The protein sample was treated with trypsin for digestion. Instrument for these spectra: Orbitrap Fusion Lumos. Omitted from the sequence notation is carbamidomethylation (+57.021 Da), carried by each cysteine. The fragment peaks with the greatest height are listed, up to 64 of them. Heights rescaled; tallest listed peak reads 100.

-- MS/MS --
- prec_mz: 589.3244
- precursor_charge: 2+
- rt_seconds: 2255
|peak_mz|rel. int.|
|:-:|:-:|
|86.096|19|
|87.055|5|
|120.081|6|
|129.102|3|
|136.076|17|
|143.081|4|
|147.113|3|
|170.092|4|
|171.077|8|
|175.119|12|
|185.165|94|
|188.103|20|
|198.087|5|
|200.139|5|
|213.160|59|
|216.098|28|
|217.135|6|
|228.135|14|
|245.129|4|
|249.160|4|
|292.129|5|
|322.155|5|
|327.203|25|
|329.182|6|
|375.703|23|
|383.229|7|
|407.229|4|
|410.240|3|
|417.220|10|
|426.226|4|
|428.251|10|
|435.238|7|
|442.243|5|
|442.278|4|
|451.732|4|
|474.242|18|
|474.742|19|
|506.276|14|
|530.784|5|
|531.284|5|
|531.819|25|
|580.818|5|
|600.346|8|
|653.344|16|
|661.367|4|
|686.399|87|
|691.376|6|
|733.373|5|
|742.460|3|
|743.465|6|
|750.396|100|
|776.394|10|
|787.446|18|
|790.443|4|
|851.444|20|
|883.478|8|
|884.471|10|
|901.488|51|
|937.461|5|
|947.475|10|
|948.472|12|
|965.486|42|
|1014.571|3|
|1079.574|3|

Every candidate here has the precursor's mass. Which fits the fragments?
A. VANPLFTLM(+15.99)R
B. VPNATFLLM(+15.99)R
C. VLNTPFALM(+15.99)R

C fits best.

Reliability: 0.99
Fragment ions:
mz,ion
750.396,y6
185.165,a2
686.399,y6-CH4SO
213.160,b2
901.488,y8-CH4SO
965.486,y8
216.098,internal-NT
327.203,b3
375.703,y6++
188.103,internal-NT-CO
851.444,y7
474.742,y8-H2O++ M+1
86.096,Imm-L/I
787.446,y7-CH4SO
474.242,y8-H2O++
653.344,y5
228.135,internal-LN
506.276,y4
175.119,y1
947.475,y8-H2O
428.251,b4
417.220,y7-H2O++
435.238,y3
120.081,Imm-F
329.182,internal-LNT
217.135,internal-PF-CO
198.087,internal-NT-H2O
200.139,internal-LN-CO
531.284,y9-H2O++ M+1
87.055,Imm-N
322.155,y2
530.784,y9-H2O++
733.373,y6-NH3
442.278,y4-CH4SO
426.226,y7++
245.129,internal-PF
410.240,b4-H2O
1014.571,y9-CH4SO